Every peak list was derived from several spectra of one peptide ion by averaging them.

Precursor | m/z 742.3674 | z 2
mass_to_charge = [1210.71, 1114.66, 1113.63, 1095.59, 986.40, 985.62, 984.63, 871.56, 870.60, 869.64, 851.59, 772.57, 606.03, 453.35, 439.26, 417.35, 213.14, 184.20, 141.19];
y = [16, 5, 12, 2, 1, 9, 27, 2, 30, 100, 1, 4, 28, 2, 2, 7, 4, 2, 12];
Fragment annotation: [(417.35, "y3 +LER"), (772.57, "y6 +EIL"), (869.64, "y7 +P"), (984.63, "y8 +D"), (1113.63, "y9 +E"), (1210.71, "y10 +P"), (606.03, "y10++"), (851.59, "y7-H2O"), (1095.59, "y9-H2O"), (141.19, "b2-H2O"), (870.60, "y7 iso1"), (985.62, "y8 iso1"), (1114.66, "y9 iso1")]
Sequence: GTDPEDPEILLER (99%)
PTMs: none | Chemical formula: C63H102N16O25 | Theoretical neutral mass: 1482.7202 Da | Explained intensity: 95% | Bonds covered: 6 of 12 | Order not shown by the fragments: G1-D3, E8-L10, L11-R13

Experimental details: Sample origin: Zea mays. Fragmentation was carried out by HCD. MS2 resolution: low (0.5 m/z tolerance).